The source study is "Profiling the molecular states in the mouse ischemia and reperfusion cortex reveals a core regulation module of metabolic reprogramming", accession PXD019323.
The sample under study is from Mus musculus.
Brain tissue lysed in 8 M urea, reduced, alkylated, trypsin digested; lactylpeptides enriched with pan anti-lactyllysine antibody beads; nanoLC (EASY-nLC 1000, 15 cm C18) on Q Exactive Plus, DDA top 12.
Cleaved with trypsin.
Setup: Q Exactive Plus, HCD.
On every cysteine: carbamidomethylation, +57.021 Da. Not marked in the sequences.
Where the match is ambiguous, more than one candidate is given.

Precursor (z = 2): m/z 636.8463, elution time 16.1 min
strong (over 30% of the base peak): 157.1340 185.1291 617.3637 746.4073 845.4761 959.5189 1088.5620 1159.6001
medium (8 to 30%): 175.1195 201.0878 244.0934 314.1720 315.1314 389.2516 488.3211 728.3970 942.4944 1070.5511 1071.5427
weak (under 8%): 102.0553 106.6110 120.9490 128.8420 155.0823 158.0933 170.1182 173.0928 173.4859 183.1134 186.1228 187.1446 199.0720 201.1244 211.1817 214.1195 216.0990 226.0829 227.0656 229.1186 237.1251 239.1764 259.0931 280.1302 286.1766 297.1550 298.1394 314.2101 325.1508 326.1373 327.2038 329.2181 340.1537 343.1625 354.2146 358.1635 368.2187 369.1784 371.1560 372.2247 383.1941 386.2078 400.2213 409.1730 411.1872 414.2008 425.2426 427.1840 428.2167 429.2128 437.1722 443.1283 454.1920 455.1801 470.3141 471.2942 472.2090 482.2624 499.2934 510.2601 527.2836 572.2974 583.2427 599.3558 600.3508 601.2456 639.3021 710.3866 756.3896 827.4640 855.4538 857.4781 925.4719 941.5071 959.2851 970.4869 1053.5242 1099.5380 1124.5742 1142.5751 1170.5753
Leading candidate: IAENVEEVK[hydroxyisobutyryl]R, 90%
Molecular formula: C54H93N15O20 | Error: +4.6 ppm | Explained intensity: 85% | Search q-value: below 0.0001 | Protein's organism: Mus musculus
Fragment matches:
m/z 746.4073: y5
m/z 959.5189: y7
m/z 185.1291: b2
m/z 157.1340: a2
m/z 1088.5620: y8
m/z 617.3637: y4
m/z 845.4761: y6
m/z 1159.6001: y9
m/z 175.1195: y1
m/z 488.3211: y3
m/z 244.0934: internal EN
m/z 389.2516: y2
m/z 315.1314: internal AEN
m/z 728.3970: y5-18
m/z 1071.5427: y8-17
m/z 201.0878: internal AE
m/z 1070.5511: y8-18
m/z 314.1720: b3
m/z 942.4944: y7-17
m/z 372.2247: y2-17
m/z 186.1228: internal NV-28
m/z 226.0829: internal EN-18
m/z 428.2167: b4
m/z 1142.5751: y9-17
m/z 214.1195: internal NV
m/z 173.0928: internal AE-28
m/z 414.2008: internal AENV
m/z 343.1625: internal ENV
m/z 599.3558: y4-18
m/z 102.0553: imm E
m/z 325.1508: internal ENV-18
m/z 527.2836: b5
m/z 471.2942: y3-17
m/z 259.0931: internal EE
m/z 472.2090: internal ENVE
m/z 411.1872: b4-17
m/z 358.1635: internal VEE
m/z 216.0990: internal EN-28
m/z 510.2601: b5-17
m/z 229.1186: internal VE
m/z 941.5071: y7-18
m/z 286.1766: a3
m/z 400.2213: a4
m/z 158.0933: y1-17
m/z 201.1244: internal VE-28
m/z 340.1537: internal VEE-18
m/z 572.2974: internal EEVK[hydroxyisobutyryl]
m/z 827.4640: y6-18
m/z 639.3021: b6-17
m/z 314.2101: internal VK[hydroxyisobutyryl]